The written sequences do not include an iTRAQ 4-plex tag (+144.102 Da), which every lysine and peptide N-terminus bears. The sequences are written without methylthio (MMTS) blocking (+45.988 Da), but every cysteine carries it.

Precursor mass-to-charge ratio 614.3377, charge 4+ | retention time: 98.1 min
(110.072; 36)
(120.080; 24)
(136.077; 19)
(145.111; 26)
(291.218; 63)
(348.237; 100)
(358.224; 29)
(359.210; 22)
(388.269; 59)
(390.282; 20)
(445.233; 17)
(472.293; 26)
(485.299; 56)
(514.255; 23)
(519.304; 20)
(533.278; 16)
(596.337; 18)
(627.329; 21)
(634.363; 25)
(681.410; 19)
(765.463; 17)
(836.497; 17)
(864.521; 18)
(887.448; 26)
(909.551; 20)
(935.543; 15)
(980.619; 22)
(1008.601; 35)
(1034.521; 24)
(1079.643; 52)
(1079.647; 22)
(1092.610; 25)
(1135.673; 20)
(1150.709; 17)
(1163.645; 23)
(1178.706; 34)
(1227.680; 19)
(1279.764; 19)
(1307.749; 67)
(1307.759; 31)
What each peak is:
291.218	y1 +K
348.237	y2 +G
485.299	y3 +H
887.448	y7
1034.521	y8 +F
358.224	b3 +AAA
909.551	b8
1008.601	b9 +V
1079.643	b10 +A
1178.706	b11 +V
1307.759	b12 +E
596.337	y4-H2O
681.410	b6-NH3
980.619	a9
1279.764	a12
1227.680	p(2+)
110.072	imm(H)
120.080	imm(F)
145.111	cleaved tag
Putative peptide: AAAIARPNVAVELFGSEEHGK (confidence 99%)
Elemental formula: C103[13C]6H176N30[15N]2O32 | Share of listed intensity explained: 56% | Cleavages seen: 11 of 20 | From protein: Sigma-54-dependent Fis family transcriptional regulator (DN052_12855, A0A2W1K1L6) | Protein positions: 200-220 | Species: Acidithiobacillus ferrooxidans | Residues the ladder does not order: A1-A3, I4-N8, G15-E18

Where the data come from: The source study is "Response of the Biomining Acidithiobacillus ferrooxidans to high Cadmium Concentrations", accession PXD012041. In terms of species, the sample is from Acidithiobacillus ferrooxidans ATCC 53993. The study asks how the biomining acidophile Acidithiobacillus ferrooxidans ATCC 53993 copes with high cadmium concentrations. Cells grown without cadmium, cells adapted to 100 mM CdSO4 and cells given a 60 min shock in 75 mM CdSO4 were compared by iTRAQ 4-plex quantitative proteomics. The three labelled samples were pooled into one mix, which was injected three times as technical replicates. Conditions of this sample: strain: ATCC 53993; material: cells; itraq mix: control (114), adapted to 100 mM CdSO4 (115), 60 min shock in 75 mM CdSO4 (116). Proteolysis was carried out with trypsin. Spectra from TripleTOF 5600.